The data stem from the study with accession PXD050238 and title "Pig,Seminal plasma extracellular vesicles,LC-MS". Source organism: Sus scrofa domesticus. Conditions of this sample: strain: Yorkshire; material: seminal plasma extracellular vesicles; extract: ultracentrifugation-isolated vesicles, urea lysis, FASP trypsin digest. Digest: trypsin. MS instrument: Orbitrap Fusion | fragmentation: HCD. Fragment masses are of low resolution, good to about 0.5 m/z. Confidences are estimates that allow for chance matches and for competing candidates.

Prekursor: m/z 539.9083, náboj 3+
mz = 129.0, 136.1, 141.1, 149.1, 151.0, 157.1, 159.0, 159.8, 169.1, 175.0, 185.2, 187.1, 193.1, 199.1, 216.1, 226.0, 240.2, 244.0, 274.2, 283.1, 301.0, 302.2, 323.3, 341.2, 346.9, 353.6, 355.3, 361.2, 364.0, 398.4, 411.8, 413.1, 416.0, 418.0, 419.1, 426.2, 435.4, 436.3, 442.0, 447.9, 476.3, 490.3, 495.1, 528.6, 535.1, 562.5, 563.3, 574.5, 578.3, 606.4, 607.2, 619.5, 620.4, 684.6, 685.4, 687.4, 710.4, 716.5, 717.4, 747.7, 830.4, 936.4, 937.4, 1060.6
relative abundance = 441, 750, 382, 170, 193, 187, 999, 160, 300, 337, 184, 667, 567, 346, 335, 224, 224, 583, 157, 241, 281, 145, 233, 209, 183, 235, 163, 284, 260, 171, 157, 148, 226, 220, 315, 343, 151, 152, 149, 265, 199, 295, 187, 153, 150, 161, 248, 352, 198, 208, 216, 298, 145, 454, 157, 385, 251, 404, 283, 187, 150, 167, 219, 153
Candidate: DAGYSTEM(+15.99)KEESVR
Match confidence: 0.99
Chemical formula: C65H104N18O28S
Calculated monoisotopic mass: 1616.6988 Da
Precursor mass error: +2.6 ppm
Backbone bonds with an ion: 10 of 13
Neutral mass: 1616.703 Da
Stretches of unproven order: D1-A2, S5-E7
Fragment matches:
a2 159.0
imm Y 136.1
b2 187.1
b3 244.0
y12^2 716.5
y1 175.0
a3 216.1
b2-H2O 169.1
y5 619.5
y4 490.3
y3 361.2
y7^2 447.9
b3-H2O 226.0
y10^2 606.4
y1-H2O 157.1
y2 274.2
b8^2 436.3
y5 13C 620.4